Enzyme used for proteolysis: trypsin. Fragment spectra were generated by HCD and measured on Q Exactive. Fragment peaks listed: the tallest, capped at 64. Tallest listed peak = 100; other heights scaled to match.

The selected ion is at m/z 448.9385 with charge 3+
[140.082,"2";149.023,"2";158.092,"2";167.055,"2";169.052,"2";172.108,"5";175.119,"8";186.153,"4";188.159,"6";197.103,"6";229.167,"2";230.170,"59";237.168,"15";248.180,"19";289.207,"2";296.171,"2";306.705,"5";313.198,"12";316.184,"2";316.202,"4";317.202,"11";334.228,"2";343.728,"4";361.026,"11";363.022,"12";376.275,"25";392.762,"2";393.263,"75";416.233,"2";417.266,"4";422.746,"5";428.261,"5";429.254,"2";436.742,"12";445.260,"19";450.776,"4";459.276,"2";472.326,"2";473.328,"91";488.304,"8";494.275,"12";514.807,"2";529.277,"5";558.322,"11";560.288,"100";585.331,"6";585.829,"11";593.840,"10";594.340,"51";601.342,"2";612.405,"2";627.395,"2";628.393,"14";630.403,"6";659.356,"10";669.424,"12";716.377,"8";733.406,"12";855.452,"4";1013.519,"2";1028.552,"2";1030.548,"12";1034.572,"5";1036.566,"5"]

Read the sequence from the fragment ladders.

The precursor at m/z 448.9385 with charge 3+ has a neutral mass of 1343.794 Da.

b ions read from the N-terminal end; the starting point is a proton (1.007):
b1 317.202: +316.195 = S with the terminal +229.16
b2 445.260: +128.058 = Q
b3 560.288: +115.028 = D
b4 659.356: +99.068 = V
b5 716.377: +57.021 = G
How far from the last b ion to MH+ minus water? 610.41 = residues left unassigned

Partial sequence: (+229.16)-SQDVG[610.41 Da].

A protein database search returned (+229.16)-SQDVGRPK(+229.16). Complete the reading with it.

610.41: RPK(+229.16), 610.412 by calculation
Whole peptide: calculated 1343.793 Da, measured 1343.794.

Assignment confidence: 99%
Peak assignments: 560.288 [b3+]; 473.328 [y2+]; 393.263 [y5++]; 230.170 [cleaved tag]; 376.275 [y1+]; 445.260 [b2+]; 237.168 [y2++]; 313.198 [VGR internal]; 436.742 [b6++]; 669.424 [y4-NH3+]; 317.202 [b1+]; 659.356 [b4+]; 716.377 [b5+]; 306.705 [y3-NH3++]; 855.452 [b6-NH3+]; 417.266 [a2+]; 450.776 [y6++]; 343.728 [y4++]; 514.807 [y7++]; 612.405 [y3-NH3+]; 289.207 [a1+]